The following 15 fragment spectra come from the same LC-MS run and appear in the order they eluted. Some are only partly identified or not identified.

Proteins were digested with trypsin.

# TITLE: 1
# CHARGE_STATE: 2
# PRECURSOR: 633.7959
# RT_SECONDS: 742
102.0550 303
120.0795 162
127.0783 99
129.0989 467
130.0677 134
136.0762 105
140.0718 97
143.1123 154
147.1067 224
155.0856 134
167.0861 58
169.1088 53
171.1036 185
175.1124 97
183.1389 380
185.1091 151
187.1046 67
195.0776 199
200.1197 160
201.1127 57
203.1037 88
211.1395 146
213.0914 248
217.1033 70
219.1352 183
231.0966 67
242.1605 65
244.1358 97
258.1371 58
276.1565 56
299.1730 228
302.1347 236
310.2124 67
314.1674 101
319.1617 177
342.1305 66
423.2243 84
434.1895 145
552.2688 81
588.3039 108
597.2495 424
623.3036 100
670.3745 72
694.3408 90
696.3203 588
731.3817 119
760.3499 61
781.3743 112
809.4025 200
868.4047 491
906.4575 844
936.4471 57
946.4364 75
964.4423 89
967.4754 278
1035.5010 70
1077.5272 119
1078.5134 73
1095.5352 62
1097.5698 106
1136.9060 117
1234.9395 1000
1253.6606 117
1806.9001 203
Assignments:
102.06 → a1
136.08 → imm(Y)
203.10 → a2
231.10 → b2
302.13 → y3-NH3
310.21 → internal-PIV
319.16 → y3
342.13 → b3-H2O
434.19 → y4
552.27 → b5-H2O
588.30 → internal-PIVYD
597.25 → y5
696.32 → y6
809.40 → y7
906.46 → y8
1035.50 → y9
Best hit: ETEPIVYDGDK selected as M+1
Estimated confidence: 0.90
Chemical formula: C55H84N12O22

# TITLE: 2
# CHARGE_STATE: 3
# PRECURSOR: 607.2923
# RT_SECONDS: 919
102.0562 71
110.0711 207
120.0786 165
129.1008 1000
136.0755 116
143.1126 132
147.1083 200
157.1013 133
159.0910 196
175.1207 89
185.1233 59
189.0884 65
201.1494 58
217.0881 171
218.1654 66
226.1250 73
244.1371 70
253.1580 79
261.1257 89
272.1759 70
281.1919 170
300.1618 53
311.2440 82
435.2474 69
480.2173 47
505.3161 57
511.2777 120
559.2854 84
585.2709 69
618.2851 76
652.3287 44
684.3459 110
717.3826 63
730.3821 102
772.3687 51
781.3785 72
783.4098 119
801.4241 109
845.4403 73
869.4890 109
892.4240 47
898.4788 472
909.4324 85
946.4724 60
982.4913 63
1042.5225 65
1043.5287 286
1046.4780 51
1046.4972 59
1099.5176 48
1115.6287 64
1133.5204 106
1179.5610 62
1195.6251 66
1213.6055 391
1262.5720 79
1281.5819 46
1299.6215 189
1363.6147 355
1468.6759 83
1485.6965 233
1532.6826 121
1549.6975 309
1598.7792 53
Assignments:
102.06 → imm(E)
110.07 → imm(H)
129.10 → a2
159.09 → imm(W)
652.33 → y6
717.38 → y7-CH4SO
781.38 → y7
845.44 → y8-CH4SO
892.42 → b8-H2O
909.43 → y8
982.49 → y9-CH4SO
1046.50 → y9
1133.52 → y10
1262.57 → y11
1299.62 → y12-CH4SO
1363.61 → y12
1485.70 → y13-CH4SO
1532.68 → y13-NH3
1549.70 → y13
1598.78 → y14-CH4SO
Best hit: GVIWTESHQESSM[+15.9949]LAK selected as M+1
Estimated confidence: 0.99
Chemical formula: C78H123N21O27S

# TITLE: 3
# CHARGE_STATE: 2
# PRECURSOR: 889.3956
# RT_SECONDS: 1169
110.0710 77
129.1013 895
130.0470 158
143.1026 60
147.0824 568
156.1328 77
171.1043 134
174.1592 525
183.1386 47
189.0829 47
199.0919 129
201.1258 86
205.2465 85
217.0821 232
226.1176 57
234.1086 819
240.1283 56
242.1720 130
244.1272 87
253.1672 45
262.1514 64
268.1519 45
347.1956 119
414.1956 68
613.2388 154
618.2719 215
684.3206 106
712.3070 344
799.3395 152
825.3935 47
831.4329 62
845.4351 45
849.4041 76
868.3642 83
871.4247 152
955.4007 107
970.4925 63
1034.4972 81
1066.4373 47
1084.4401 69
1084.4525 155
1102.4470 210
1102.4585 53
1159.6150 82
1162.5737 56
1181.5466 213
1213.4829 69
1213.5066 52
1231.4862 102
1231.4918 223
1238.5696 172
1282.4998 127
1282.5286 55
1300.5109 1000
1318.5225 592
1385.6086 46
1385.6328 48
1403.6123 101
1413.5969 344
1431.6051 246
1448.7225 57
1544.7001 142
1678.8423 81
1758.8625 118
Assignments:
110.07 → imm(H)
217.08 → y2-NH3
234.11 → y2
347.20 → y3
613.24 → b5
712.31 → b6
799.34 → b7
868.36 → b8-H2O
955.40 → b9-H2O
1084.44 → b10-H2O
1102.45 → b10
1213.48 → b11-H2O
1231.49 → b11
1300.51 → b12-H2O
1318.52 → b12
1403.61 → a13
1413.60 → b13-H2O
1431.61 → b13
1544.70 → b14
Best hit: NTMEHVSSSEESIISQ
Estimated confidence: 0.99
Chemical formula: C71H116N20O31S

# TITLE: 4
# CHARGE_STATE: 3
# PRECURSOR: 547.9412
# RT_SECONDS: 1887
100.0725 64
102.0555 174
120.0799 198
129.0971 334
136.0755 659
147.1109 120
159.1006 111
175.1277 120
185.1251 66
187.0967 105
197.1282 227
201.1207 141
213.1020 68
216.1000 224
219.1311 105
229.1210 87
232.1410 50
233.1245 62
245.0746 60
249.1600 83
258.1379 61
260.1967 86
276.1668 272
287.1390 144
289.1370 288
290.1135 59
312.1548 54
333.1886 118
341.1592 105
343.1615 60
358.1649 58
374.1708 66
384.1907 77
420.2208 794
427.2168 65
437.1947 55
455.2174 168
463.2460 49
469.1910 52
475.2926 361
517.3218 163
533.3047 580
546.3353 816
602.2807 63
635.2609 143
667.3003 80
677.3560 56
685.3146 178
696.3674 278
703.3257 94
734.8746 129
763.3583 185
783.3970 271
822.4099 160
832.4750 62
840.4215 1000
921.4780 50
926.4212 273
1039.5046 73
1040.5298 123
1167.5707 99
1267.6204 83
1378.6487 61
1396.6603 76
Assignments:
102.06 → a1
136.08 → imm(Y)
187.10 → y3-H2O++
276.17 → y2
374.17 → y3-NH3
469.19 → b4-H2O
635.26 → y5
763.36 → y6
926.42 → y7
1039.50 → y8
1267.62 → y10
1378.65 → y11-H2O
1396.66 → y11
Best hit: ELEDLLYKEDDTR selected as M+3
Estimated confidence: 0.90
Chemical formula: C70H111N17O28

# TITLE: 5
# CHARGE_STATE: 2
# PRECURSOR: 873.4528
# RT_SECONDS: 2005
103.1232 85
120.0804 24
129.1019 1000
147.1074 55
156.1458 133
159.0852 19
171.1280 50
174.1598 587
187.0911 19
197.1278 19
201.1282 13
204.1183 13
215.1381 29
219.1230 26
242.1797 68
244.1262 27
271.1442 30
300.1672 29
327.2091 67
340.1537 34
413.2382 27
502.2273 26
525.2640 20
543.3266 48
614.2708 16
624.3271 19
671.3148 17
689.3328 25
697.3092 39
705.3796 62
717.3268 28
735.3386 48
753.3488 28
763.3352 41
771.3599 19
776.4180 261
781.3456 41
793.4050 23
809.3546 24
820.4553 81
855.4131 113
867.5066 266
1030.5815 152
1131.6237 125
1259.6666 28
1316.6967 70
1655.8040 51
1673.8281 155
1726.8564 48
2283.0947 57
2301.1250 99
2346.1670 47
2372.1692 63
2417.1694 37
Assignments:
215.14 → a2
340.15 → b3-H2O
543.33 → y5
614.27 → b6
697.31 → b7-H2O
867.51 → y8
1030.58 → y9
1131.62 → y10
1259.67 → y11
1316.70 → y12
Best hit: ELDAGQTYPQVGPLTR selected as M+1
Estimated confidence: 0.90
Chemical formula: C76H121N21O26

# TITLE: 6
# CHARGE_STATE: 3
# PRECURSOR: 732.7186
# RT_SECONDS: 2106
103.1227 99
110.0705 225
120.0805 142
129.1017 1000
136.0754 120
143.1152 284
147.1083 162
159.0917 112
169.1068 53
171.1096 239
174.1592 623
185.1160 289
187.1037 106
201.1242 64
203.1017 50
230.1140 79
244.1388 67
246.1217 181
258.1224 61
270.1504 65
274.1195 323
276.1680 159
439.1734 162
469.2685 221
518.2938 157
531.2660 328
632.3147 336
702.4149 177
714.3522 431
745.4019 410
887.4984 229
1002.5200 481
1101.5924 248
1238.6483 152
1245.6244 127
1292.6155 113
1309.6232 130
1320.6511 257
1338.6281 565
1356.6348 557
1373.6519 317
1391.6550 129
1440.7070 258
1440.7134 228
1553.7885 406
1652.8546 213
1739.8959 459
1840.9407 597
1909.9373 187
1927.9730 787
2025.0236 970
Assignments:
110.07 → imm(H)
143.12 → a2
201.12 → internal-IS
276.17 → y2
518.29 → y4
702.41 → y6
887.50 → y8
1002.52 → y9
1101.59 → y10
1238.65 → y11
1440.71 → y13
1553.79 → y14
1652.85 → y15
1739.90 → y16
1840.94 → y17
1927.97 → y18
2025.02 → y19
Best hit: VAPSTSVISDHVDNAAILETR selected as M+1
Estimated confidence: 0.99
Chemical formula: C93H155N27O34

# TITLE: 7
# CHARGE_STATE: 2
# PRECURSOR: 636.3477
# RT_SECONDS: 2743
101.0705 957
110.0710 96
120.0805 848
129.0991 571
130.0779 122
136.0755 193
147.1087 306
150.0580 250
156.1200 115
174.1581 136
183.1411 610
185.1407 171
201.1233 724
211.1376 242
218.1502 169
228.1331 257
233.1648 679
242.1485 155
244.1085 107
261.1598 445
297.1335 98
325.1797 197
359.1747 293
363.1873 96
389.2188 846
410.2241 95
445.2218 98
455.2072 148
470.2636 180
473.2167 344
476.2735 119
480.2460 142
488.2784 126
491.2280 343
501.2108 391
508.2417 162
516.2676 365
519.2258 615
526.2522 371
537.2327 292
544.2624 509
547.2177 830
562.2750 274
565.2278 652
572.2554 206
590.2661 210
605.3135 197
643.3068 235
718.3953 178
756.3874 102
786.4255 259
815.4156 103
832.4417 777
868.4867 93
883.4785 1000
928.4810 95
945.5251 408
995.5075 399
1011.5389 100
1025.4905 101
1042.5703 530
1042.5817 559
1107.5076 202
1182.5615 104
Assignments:
201.12 → a2
363.19 → y3
476.27 → y4
605.31 → y5
718.40 → y6
815.42 → y7-NH3
832.44 → y7
945.53 → y8
1042.58 → y9
Best hit: DIPLNIELSEK selected as M+1
Estimated confidence: 0.98
Chemical formula: C56H95N13O20

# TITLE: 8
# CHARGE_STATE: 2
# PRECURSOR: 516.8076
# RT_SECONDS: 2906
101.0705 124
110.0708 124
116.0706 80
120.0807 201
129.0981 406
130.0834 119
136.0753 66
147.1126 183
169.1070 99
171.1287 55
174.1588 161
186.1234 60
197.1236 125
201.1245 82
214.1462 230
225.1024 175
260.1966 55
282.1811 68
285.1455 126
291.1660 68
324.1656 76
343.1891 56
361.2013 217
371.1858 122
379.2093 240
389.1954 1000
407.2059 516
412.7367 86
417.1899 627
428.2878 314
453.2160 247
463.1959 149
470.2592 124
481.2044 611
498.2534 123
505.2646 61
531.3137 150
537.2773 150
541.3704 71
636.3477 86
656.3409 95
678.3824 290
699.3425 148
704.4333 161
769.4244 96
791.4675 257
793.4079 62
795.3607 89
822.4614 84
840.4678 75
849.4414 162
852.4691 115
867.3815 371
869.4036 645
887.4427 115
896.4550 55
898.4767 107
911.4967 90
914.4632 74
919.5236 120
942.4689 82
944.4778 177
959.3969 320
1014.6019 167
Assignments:
101.07 → imm(Q)
136.08 → imm(Y)
147.11 → y1
201.12 → b2
260.20 → y2
428.29 → y4
541.37 → y5
704.43 → y6
919.52 → y8
Best hit: LSQYLPALK
Estimated confidence: 0.90
Chemical formula: C49H81N11O13

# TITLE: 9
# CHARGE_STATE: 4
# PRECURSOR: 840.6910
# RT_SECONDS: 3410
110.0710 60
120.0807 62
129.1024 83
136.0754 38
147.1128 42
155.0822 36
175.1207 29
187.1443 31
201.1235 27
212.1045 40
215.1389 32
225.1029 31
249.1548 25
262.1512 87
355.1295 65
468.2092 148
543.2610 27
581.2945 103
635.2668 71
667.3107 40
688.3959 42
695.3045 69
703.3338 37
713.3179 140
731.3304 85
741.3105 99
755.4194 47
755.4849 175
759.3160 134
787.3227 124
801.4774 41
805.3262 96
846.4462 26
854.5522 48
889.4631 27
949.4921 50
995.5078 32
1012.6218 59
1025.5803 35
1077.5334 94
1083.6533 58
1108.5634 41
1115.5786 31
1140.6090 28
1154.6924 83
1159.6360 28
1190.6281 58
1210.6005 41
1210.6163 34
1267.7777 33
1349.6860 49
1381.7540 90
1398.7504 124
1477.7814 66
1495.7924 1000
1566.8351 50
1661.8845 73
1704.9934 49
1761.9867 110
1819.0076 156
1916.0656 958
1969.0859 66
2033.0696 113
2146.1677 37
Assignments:
110.07 → imm(H)
136.08 → imm(Y)
175.12 → y1
212.10 → internal-PGG
688.40 → y6
801.48 → y7
1025.58 → y9
1140.61 → y10
1381.75 → y12
1477.78 → y13-NH3
1704.99 → y15
1761.99 → y16
1819.01 → y17
1916.07 → y18
Best hit: YPHHPYGAQYARPGGPILLQDSHLIESLAR selected as M+3
Estimated confidence: 0.85
Could also be: anything else, probability 0.15
Chemical formula: C153H230N44O42

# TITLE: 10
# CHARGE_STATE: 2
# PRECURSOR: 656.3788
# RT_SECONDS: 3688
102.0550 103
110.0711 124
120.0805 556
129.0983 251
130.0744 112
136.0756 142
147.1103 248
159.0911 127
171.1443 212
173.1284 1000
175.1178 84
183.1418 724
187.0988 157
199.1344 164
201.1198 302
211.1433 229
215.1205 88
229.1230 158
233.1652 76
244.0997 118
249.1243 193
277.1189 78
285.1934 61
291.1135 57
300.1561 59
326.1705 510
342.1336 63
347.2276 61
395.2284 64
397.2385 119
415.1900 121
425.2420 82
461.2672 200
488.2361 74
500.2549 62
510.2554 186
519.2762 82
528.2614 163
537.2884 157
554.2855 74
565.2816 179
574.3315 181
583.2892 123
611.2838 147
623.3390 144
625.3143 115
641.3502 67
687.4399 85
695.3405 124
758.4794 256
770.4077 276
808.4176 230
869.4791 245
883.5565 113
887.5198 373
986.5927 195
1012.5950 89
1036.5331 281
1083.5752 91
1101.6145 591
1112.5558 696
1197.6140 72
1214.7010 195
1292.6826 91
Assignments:
102.06 → imm(E)
147.11 → y1
211.14 → b2
300.16 → internal-VEA
326.17 → b3
347.23 → y3
425.24 → b4
461.27 → y4
554.29 → b5
625.31 → b6
687.44 → y6
758.48 → y7
887.52 → y8
986.59 → y9
1101.61 → y10
1214.70 → y11
Best hit: PLDVEAIINTVK
Estimated confidence: 0.99
Chemical formula: C59H102N14O19

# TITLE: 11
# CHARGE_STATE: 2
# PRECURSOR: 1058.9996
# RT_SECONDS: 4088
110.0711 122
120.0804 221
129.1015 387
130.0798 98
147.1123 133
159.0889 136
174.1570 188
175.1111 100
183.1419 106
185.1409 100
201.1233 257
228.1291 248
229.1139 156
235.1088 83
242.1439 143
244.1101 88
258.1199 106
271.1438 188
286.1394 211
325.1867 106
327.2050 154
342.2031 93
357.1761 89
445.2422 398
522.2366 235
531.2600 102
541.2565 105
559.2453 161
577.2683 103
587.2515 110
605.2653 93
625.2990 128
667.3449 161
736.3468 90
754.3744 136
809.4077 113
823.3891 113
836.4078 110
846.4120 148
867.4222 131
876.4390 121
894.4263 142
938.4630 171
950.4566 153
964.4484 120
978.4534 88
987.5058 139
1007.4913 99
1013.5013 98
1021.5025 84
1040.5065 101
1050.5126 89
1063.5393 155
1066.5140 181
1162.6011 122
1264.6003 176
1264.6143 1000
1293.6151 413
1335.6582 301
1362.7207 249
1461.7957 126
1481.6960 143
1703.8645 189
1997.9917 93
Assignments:
129.10 → y1-H2O
147.11 → y1
159.09 → imm(W)
201.12 → a2
229.11 → b2
342.20 → b3
625.30 → y4
867.42 → y6
938.46 → y7
1293.62 → y10
Best hit: DILAGYGMPEEAIEWYEK selected as M+3
Estimated confidence: 0.90
Chemical formula: C97H140N20O31S

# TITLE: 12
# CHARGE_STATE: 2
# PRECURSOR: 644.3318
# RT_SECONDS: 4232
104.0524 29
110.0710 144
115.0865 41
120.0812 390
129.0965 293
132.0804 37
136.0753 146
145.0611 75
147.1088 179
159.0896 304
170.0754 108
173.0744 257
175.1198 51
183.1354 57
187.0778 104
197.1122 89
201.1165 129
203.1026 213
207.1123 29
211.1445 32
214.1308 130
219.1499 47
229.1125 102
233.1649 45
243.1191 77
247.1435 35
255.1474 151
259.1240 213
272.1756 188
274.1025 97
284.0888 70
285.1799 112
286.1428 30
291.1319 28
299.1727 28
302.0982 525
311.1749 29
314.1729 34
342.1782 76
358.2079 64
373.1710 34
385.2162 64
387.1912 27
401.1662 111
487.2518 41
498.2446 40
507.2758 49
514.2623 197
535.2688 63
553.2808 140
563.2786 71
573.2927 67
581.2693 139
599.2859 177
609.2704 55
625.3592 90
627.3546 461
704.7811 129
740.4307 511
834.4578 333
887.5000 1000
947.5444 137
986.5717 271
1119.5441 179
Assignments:
120.08 → imm(F)
145.06 → a2
175.12 → y1
219.15 → internal-VF-CO
247.14 → internal-VF
274.10 → a3
284.09 → b3-H2O
302.10 → b3
314.17 → y5++
373.17 → a4
385.22 → y3
401.17 → b4
514.26 → y4
627.35 → y5
740.43 → y6
887.50 → y7
986.57 → y8
Best hit: DGEVFLLEN[-17.0265]LR
Estimated confidence: 0.75
Could also be: anything else, probability 0.25

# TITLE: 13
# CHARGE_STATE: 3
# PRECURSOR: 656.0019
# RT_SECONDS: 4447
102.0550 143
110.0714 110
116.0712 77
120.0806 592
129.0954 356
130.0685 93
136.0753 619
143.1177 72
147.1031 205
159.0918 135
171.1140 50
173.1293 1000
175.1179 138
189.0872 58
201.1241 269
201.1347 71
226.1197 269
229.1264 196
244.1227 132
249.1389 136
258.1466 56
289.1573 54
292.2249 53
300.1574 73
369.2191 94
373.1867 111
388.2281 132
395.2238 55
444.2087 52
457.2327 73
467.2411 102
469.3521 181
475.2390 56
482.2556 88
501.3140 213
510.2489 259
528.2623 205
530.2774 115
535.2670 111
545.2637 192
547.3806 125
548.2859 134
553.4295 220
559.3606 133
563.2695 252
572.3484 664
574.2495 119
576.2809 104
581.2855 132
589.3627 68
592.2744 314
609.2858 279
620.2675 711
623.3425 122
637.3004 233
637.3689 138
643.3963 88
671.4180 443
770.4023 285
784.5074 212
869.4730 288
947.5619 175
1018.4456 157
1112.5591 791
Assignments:
136.08 → imm(Y)
159.09 → imm(W)
175.12 → y1
289.16 → y2
388.23 → y3
501.31 → y4
572.35 → y5
671.42 → y6
784.51 → y7
947.56 → y8
Best hit: WDGVNM[+15.9949]DALYLVAIVNR selected as M+1
Estimated confidence: 0.85
Could also be: W[+15.9949]DGVNMDALYLVAIVNR selected as M+1, probability 0.10
Chemical formula: C88H137N23O26S

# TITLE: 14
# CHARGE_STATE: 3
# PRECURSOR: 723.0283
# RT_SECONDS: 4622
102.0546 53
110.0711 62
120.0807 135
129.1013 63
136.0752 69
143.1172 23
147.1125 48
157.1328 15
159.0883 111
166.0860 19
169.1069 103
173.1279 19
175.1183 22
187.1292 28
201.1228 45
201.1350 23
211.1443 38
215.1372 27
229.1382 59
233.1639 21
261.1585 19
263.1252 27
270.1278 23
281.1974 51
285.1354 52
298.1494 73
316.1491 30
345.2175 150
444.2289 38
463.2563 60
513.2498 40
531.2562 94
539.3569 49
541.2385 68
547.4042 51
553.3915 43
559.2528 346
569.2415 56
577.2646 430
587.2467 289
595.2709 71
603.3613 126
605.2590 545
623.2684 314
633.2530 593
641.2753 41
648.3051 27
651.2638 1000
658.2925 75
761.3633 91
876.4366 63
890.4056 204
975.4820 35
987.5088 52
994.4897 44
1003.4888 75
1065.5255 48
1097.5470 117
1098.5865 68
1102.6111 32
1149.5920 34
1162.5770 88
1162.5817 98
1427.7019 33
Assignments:
102.05 → imm(E)
110.07 → imm(H)
120.08 → imm(F)
129.10 → y1-H2O
147.11 → y1
285.14 → b2
539.36 → y5-CH4SO
603.36 → y5
761.36 → b6
890.41 → b7
994.49 → y8
1003.49 → b8
1065.53 → y9
1098.59 → y10-CH4SO
1162.58 → y10
Best hit: HFTFLDEIPAEFDPLM[+15.9949]VK selected as M+2
Estimated confidence: 0.80
Could also be: HFTFLDEIPAEFDP[+15.9949]LMVK selected as M+2, probability 0.10

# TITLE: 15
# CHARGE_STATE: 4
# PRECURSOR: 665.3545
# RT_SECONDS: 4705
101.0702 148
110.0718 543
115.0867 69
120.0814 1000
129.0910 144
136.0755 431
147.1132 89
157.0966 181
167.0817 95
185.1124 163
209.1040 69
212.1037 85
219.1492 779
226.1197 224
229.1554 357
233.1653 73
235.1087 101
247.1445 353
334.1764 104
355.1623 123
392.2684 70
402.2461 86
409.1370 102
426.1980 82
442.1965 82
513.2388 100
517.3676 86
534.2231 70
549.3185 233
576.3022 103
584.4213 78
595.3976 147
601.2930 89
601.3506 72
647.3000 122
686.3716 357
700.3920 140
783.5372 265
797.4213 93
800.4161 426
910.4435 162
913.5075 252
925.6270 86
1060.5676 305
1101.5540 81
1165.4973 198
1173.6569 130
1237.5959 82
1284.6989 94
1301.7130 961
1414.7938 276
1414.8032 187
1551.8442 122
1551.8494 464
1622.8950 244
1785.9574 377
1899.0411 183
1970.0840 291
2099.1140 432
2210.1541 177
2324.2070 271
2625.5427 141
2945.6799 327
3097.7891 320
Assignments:
101.07 → imm(Q)
110.07 → imm(H)
120.08 → imm(F)
136.08 → imm(Y)
209.10 → internal-AH
219.15 → a2
226.12 → internal-PQ
235.11 → internal-FS
247.14 → b2
334.18 → b3
355.16 → internal-PQE
402.25 → y3
426.20 → internal-PQEA
442.20 → internal-SPQE
549.32 → y4
686.37 → y5
800.42 → y6
913.51 → y7
1060.57 → y8
1173.66 → y9
1284.70 → y11-NH3
1301.71 → y11
1414.79 → y12
1551.85 → y13
1622.90 → y14
1785.96 → y15
1899.04 → y16
1970.08 → y17
2099.11 → y18
2210.15 → y19-NH3
2324.21 → y20
Best hit: VFSPQEAIYAHIGAIFINHFINR selected as M+1
Estimated confidence: 0.95
Chemical formula: C126H185N33O31